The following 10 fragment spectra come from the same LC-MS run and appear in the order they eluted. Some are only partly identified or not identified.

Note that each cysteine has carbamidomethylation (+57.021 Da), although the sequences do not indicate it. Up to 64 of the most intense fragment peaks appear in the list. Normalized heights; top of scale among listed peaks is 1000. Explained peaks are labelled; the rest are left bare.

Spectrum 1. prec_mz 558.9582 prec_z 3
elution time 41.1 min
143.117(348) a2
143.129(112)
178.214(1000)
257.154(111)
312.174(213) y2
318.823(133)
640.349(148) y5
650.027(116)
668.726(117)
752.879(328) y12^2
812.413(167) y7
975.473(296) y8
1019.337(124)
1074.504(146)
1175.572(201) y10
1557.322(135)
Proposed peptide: AVSK[GG]TVYGDQSLHR
Probability correct: 0.90
Theoretical neutral mass: 1673.8485 Da | Precursor error: +2.5 ppm | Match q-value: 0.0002 | Source protein: OTU domain-containing protein 1 (OTUD1, Q5VV17) | Residues: 324-337 | Organism: Homo sapiens

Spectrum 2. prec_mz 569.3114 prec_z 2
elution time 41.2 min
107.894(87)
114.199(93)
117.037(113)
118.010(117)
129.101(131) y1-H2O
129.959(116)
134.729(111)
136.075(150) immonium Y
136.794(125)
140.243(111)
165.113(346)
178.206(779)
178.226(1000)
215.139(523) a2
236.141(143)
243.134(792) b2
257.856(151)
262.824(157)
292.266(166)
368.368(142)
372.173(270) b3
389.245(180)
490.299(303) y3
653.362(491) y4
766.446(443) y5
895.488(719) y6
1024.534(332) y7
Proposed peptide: LEELYTK[GG]K
Probability correct: 0.95
Theoretical neutral mass: 1136.6077 Da | Precursor error: +0.4 ppm | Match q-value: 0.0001 | Source protein: 26S proteasome non-ATPase regulatory subunit 13 (PSMD13, Q9UNM6) | Residues: 25-32 | Organism: Homo sapiens

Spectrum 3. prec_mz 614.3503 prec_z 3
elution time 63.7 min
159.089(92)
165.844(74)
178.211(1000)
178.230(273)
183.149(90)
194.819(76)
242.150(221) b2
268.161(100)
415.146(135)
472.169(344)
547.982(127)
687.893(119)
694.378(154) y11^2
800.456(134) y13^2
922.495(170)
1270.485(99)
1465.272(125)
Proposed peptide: LQLVMK[GG]SGKYVLGYK
Probability correct: 0.50
Alternatives: LQLVMKSGK[GG]YVLGYK (0.05)
Same sequence; the site is what is uncertain.

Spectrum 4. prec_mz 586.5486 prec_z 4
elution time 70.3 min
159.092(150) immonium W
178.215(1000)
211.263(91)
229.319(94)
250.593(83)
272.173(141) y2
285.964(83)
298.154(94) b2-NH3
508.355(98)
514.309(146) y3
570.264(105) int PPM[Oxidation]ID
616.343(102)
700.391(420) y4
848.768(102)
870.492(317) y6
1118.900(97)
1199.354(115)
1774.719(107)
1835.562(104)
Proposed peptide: WKPPM[Oxidation]IDNPSYQGIWK[GG]PR
Probability correct: 0.60

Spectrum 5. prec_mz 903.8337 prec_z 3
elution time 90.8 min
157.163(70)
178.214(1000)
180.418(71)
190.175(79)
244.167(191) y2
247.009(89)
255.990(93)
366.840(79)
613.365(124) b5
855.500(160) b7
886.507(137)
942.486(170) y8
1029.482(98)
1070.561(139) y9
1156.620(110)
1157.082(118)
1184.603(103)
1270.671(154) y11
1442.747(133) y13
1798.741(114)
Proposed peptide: TRLEILEK[GG]GLATSLQNDLQEVPK
Probability correct: 0.90
Theoretical neutral mass: 2708.4709 Da | Precursor error: +3.1 ppm | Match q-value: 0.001 | Source protein: Spartin (SPART, Q8N0X7) | Residues: 90-112 | Organism: Homo sapiens

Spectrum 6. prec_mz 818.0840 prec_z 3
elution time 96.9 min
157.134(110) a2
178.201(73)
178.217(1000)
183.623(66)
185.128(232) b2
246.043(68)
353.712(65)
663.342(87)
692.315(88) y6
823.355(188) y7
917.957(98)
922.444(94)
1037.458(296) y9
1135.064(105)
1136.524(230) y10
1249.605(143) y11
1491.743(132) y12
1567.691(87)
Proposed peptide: IAAGSSDFLVK[GG]IVDVMDSSQQK
Probability correct: 0.90
Theoretical neutral mass: 2451.2315 Da | Precursor error: -0.6 ppm | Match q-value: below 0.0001 | Source protein: WD repeat and HMG-box DNA-binding protein 1 (WDHD1, O75717) | Residues: 109-130 | Organism: Homo sapiens

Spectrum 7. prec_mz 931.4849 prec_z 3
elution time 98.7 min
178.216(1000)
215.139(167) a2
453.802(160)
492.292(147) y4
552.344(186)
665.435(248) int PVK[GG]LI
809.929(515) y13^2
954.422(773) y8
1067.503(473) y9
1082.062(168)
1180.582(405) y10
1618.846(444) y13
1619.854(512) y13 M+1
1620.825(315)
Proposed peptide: IEQEFLTEALPVK[GG]LIGMNCTLMK
Probability correct: 0.60

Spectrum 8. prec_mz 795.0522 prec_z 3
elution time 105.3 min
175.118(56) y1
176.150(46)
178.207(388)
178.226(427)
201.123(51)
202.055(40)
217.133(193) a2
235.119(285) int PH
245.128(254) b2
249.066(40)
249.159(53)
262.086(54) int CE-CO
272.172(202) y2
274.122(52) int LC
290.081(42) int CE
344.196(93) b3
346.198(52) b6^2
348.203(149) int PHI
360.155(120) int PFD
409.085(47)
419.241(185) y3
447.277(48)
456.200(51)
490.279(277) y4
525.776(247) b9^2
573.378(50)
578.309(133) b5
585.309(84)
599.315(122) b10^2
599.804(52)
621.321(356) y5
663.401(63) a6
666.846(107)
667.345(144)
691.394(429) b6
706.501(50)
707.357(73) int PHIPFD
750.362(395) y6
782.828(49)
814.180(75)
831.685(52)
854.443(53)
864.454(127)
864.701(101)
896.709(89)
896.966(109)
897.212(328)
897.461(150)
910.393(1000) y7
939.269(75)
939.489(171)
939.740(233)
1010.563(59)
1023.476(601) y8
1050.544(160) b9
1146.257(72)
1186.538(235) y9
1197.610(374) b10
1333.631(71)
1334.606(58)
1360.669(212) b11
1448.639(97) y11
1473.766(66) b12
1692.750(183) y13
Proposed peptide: PFVPHIPFDFYLCEMAFPR
Probability correct: 0.90
Theoretical neutral mass: 2382.1330 Da | Precursor error: +0.8 ppm

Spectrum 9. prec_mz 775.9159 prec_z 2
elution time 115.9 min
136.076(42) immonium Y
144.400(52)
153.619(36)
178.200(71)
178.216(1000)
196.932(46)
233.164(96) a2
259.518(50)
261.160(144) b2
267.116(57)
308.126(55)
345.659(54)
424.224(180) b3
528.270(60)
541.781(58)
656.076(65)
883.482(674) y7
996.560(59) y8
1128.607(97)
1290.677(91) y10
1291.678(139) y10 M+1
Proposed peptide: LFYMIPVFFAFR
Probability correct: 0.90
Theoretical neutral mass: 1549.8156 Da | Precursor error: +1.1 ppm | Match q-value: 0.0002 | Source protein: Membrane-bound acylglycerophosphatidylinositol O-acyltransferase MBOAT7 (MBOAT7, Q96N66) | Residues: 231-242 | Organism: Homo sapiens

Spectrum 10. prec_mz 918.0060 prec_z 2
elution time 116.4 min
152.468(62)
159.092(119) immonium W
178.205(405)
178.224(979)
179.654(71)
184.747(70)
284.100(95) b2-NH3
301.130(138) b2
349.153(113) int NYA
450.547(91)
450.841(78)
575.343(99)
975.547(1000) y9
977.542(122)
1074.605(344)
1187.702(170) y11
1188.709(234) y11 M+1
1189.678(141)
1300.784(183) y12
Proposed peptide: WNYALLVPMLGLAAFR
Probability correct: 0.90
Theoretical neutral mass: 1833.9964 Da | Precursor error: +0.6 ppm | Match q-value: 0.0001 | Source protein: Coiled-coil domain-containing protein 127 (CCDC127, Q96BQ5) | Residues: 26-41 | Organism: Homo sapiens

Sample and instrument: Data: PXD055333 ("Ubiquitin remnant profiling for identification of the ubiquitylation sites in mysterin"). The biological source of the sample is Homo sapiens. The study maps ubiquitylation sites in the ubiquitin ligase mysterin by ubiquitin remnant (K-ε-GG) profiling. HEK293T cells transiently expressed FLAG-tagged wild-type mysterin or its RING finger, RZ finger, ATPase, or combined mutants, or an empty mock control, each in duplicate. Sample conditions: strain: HEK293T; material: cells; genotype: mysterin RING finger and RZ finger mutant (H4014N/H4509A) overexpression; extract: K-ε-GG ubiquitin remnant peptide enrichment. Peptides were generated by digestion with trypsin. Acquisition: HCD on Orbitrap Fusion Lumos.